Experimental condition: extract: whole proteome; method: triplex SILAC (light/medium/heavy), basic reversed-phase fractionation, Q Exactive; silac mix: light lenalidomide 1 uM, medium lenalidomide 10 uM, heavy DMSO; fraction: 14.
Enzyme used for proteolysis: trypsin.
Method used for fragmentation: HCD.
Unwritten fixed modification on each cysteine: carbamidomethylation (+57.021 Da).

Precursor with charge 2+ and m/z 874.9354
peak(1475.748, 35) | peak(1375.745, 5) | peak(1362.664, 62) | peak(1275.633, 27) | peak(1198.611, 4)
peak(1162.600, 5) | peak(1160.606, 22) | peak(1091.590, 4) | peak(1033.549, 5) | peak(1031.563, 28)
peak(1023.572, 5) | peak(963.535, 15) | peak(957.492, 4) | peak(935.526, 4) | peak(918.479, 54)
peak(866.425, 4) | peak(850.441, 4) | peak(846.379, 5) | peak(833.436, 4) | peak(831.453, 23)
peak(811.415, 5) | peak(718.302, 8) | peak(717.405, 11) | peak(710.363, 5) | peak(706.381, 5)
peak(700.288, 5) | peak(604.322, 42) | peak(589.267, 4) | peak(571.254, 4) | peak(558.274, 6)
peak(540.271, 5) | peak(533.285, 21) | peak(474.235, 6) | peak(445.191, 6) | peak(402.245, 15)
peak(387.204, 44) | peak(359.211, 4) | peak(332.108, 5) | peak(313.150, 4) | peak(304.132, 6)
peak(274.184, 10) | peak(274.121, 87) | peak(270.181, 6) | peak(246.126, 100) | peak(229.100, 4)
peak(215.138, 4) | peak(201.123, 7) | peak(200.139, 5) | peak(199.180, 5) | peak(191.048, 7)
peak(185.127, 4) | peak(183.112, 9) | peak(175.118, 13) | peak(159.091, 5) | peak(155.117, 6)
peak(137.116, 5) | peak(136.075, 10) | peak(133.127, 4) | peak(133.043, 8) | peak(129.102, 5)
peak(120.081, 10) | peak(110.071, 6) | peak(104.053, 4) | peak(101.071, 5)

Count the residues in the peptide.
A total of 15 residues.

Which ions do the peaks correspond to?
175.118 -> y1 | 274.184 -> y2 | 402.245 -> y3 | 533.285 -> y4 | 604.322 -> y5 | 717.405 -> y6 | 831.453 -> y7 | 918.479 -> y8 | 1031.563 -> y9 | 1160.606 -> y10 | 1275.633 -> y11 | 1362.664 -> y12 | 1475.748 -> y13 | 274.121 -> b2 | 387.204 -> b3 | 474.235 -> b4 | 589.267 -> b5 | 718.302 -> b6 | 571.254 -> b5-18 | 700.288 -> b6-18 | 133.043 -> a1 | 246.126 -> a2 | 359.211 -> a3 | 866.425 -> prec-17(2+) | 183.112 -> internal LS-18 | 185.127 -> internal IA | 201.123 -> internal LS | 332.108 -> internal SDE | 445.191 -> internal LSDE | 101.071 -> Imm-Q | 104.053 -> Imm-M

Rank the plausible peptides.
#1 CLLSDELSNIAMQVR - 0.99

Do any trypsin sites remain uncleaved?
Count: 0.

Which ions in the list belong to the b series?
b2, b3, b4, b5 and b6.

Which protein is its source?
All trans-polyprenyl-diphosphate synthase PDSS2 (PDSS2, Q86YH6), residues 71 to 85.